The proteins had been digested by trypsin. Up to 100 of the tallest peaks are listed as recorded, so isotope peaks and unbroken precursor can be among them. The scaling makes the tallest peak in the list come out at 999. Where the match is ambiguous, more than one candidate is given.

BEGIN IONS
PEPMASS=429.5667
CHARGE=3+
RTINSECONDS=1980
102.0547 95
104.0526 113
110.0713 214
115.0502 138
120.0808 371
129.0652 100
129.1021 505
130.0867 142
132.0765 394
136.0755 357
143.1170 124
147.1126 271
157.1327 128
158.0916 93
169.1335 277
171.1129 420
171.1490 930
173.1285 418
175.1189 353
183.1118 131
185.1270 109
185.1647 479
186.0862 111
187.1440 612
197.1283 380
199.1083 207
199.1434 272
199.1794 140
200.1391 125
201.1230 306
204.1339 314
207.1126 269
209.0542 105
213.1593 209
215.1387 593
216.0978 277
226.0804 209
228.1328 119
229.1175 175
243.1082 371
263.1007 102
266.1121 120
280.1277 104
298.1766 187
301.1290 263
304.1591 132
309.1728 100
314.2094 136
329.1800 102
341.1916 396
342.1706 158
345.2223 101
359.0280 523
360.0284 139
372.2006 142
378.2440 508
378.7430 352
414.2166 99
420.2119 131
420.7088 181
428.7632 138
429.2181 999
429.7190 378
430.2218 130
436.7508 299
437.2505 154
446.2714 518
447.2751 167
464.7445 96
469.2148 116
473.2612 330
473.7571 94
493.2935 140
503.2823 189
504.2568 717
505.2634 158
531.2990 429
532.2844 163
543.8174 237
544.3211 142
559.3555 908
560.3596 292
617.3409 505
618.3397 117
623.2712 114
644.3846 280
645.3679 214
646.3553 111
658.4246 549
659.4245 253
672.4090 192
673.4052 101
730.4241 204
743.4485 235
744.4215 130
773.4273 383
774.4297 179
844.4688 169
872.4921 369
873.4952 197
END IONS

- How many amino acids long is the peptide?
  It has 11 residues.

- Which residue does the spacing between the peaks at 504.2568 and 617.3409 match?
  The two peaks differ by 113.0841; this matches leucine or isoleucine (L/I), residue mass 113.0841.

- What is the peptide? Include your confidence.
  #1 NQVTNLLYHGK	0.99

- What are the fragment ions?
  110.0713 (imm(H)), 129.1021 (y1-18), 130.0867 (y1-17), 136.0755 (imm(Y)), 147.1126 (y1), 204.1339 (y2), 226.0804 (b2-17), 243.1082 (b2), 309.1728 (y5^2), 329.1800 (int. QVT), 341.1916 (y3), 464.7445 (y8-17^2), 473.2612 (y8^2), 504.2568 (y4), 505.2634 (y4 M+1), 617.3409 (y5), 618.3397 (y5 M+1), 730.4241 (y6), 844.4688 (y7)

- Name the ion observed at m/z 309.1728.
  The ion observed at m/z 309.1728 is y5^2. It represents the last 5 residues (LYHGK), charge 2+.

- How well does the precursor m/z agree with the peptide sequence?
  Taking 429.5666 as the calculated m/z, the error equals +0.3 ppm.

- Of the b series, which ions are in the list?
  b2.

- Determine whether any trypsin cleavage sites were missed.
  Missed sites: 0.